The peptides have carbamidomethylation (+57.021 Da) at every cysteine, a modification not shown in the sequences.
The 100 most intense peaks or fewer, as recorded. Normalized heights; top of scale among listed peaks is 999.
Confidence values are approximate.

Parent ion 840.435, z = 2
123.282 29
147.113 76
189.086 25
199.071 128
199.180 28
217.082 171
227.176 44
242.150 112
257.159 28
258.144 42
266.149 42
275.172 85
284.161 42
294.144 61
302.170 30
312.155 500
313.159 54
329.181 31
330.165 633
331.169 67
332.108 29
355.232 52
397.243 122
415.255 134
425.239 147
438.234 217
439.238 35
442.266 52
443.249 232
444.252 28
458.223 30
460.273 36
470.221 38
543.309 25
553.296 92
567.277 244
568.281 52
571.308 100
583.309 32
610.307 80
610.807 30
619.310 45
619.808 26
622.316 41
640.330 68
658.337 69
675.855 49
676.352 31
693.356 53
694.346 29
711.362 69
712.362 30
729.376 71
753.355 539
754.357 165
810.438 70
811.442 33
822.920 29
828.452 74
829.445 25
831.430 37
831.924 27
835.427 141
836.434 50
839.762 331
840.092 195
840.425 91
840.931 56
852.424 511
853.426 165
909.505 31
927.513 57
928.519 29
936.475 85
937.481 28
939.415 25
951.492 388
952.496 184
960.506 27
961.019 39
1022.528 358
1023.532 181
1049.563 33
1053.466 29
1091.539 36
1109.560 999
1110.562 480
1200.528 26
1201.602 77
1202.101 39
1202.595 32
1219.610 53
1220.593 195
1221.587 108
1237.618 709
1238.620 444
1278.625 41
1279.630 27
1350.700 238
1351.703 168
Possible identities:
1. ESLLQSAVVWEYQK 0.99
Elemental formula: C77H118N18O24 | Explained intensity: 83% | Bonds covered: 12 of 13 | Protein match: Pre-mRNA-splicing factor cwf7 (cwf7, Q9USV3) | Protein positions: 90-103 | Protein's organism: Schizosaccharomyces pombe | Order taken from the database: E1-S2
Peak annotations: 147.113 -> y1, 189.086 -> a2, 199.071 -> b2-H2O, 199.180 -> LL-CO internal, 217.082 -> b2, 227.176 -> LL internal, 242.150 -> LQ internal, 257.159 -> y2-H2O, 258.144 -> y2-NH3, 275.172 -> y2, 302.170 -> a3, 312.155 -> b3-H2O, 313.159 -> b3-H2O+i, 329.181 -> LQS internal, 330.165 -> b3, 331.169 -> b3+i, 355.232 -> LLQ internal, 415.255 -> a4, 425.239 -> b4-H2O, 438.234 -> y3, 439.238 -> y3+i, 442.266 -> SLLQ internal, 443.249 -> b4, 444.252 -> b4+i, 543.309 -> a5, 553.296 -> b5-H2O, 567.277 -> y4, 568.281 -> y4+i, 571.308 -> b5, 610.307 -> y10-H2O(2+), 610.807 -> y10-H2O(2+)+i, 619.310 -> y10(2+), 619.808 -> y10(2+)+i, 640.330 -> b6-H2O, 658.337 -> b6, 675.855 -> y11(2+), 676.352 -> y11(2+)+i, 711.362 -> b7-H2O, 712.362 -> b7-H2O+i, 729.376 -> b7, 753.355 -> y5, 754.357 -> y5+i, 810.438 -> b8-H2O, 811.442 -> b8-H2O+i, 828.452 -> b8, 831.430 -> parent-H2O(2+), 852.424 -> y6, 853.426 -> y6+i, 909.505 -> b9-H2O, 927.513 -> b9, 928.519 -> b9+i, 951.492 -> y7, 952.496 -> y7+i, 1022.528 -> y8, 1023.532 -> y8+i, 1109.560 -> y9, 1110.562 -> y9+i, 1219.610 -> y10-H2O, 1220.593 -> y10-NH3, 1221.587 -> y10-NH3+i, 1237.618 -> y10, 1238.620 -> y10+i, 1350.700 -> y11, 1351.703 -> y11+i

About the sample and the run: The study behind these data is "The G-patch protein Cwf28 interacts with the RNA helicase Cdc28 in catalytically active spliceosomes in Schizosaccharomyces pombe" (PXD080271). The sample under study is from Schizosaccharomyces pombe. Conditions of this sample: strain: h- cwf28-TAP::KanMX4; genotype: Cwf28 C-terminally TAP-tagged; material: tandem affinity purification eluate from cells; treatment: bait: Cwf28-TAP; medium: YE + 5S, 32 °C; extract: tandem affinity purification, tryptic digest. Proteins were cut into peptides with trypsin. The mass spectrometer used was LTQ Orbitrap Elite, with HCD as the fragmentation method.